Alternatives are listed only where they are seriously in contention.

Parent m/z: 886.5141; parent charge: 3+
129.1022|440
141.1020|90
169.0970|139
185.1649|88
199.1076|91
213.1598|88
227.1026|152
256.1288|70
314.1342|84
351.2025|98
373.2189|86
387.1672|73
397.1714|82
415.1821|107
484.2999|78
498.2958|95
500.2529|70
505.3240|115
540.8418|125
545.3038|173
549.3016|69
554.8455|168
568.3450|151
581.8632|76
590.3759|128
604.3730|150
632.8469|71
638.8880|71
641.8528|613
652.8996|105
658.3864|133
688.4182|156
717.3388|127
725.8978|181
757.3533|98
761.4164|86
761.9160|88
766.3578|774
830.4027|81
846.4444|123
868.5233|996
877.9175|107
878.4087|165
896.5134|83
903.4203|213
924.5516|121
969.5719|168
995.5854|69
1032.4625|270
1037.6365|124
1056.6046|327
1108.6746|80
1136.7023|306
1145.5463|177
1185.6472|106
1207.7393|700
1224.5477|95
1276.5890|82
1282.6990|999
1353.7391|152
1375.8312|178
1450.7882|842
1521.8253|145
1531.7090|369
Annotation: 373.2189: y(3) +PTR, 545.3038: y(5) +TA, 658.3864: y(6) +I, 868.5233: y(8) +PI, 969.5719: y(9) +T, 1056.6046: y(10) +S, 1185.6472: y(11) +E, 1282.6990: y(12) +P, 641.8528: y(12)^2, 1353.7391: y(13) +A, 1450.7882: y(14) +P, 725.8978: y(14)^2, 1521.8253: y(15) +A, 761.4164: y(15)^2, 568.3450: b(6), 924.5516: b(9) +KEV, 1037.6365: b(10) +L, 1136.7023: b(11) +V, 1207.7393: b(12) +A, 604.3730: b(12)^2, 652.8996: b(13)^2 +P, 1375.8312: b(14) +A, 688.4182: b(14)^2, 632.8469: y(12)-H2O^2, 169.0970: b(2)-NH3, 185.1649: internal VL-CO, 199.1076: internal PT, 213.1598: internal VL, 227.1026: internal PE, 256.1288: internal GPT, 314.1342: internal PES, 415.1821: internal PEST, 761.9160: y(15)^2 iso1
Possible peptides:
  KGPTALKEVLVAPAPESTPIITAPTR, probability 0.99
Modifications: none | Formula: C120H205N31O36 | Monoisotopic mass: 2656.5164 Da | Intensity explained: 63% | Bonds covered: 14 of 25 | Source protein: Nascent polypeptide-associated complex subunit alpha, muscle-specific form (NACA, E9PAV3) | Location: 1676-1701 | Precursor neutral mass: 2656.520 Da | Order taken from the database: K1-L6, K7-V9, P19-I20, T22-A23, P24-R26

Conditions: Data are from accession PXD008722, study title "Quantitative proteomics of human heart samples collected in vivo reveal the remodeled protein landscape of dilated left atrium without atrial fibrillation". Origin (species): Homo sapiens. Sample conditions: material: right atrium biopsy; clinical group: mitral valve regurgitation; fraction: 5. Protease used: trypsin. Run on Q Exactive, fragmented with HCD.